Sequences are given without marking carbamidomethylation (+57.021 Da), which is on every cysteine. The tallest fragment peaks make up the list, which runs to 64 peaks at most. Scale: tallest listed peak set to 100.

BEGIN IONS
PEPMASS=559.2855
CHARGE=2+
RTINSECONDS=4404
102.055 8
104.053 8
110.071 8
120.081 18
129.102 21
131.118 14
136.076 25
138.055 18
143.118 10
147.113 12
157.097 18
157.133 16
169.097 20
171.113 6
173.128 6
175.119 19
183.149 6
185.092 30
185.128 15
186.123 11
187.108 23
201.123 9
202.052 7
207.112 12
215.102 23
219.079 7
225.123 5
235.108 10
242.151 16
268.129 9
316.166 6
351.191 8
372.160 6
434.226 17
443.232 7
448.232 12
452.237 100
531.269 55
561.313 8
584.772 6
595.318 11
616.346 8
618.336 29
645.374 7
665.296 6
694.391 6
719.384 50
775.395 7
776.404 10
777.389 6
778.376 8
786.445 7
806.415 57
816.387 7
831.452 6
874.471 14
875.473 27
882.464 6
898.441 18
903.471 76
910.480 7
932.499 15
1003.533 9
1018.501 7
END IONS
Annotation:
175.119 → y1
448.232 → y3
561.313 → y4
618.336 → y5
719.384 → y6
806.415 → y7
903.471 → y8
452.237 → y8^2+
1018.501 → y9
215.102 → b2
351.191 → y6-18^2+
443.232 → y8-18^2+
187.108 → a2
143.118 → internal-GL-28
157.097 → internal-PS-28
171.113 → internal-GL
185.092 → internal-PS
Interpretation: VDPSTGLWSR (confidence 0.99)
PTMs: none | Precursor error: +0.1 ppm | Backbone bonds with an ion: 8 of 9 | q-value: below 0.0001 | Precursor neutral mass: 1116.556 Da | Residues whose order the peaks leave open: W8-S9

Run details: The sample was digested using trypsin. Acquired on Orbitrap Exploris 480 with HCD.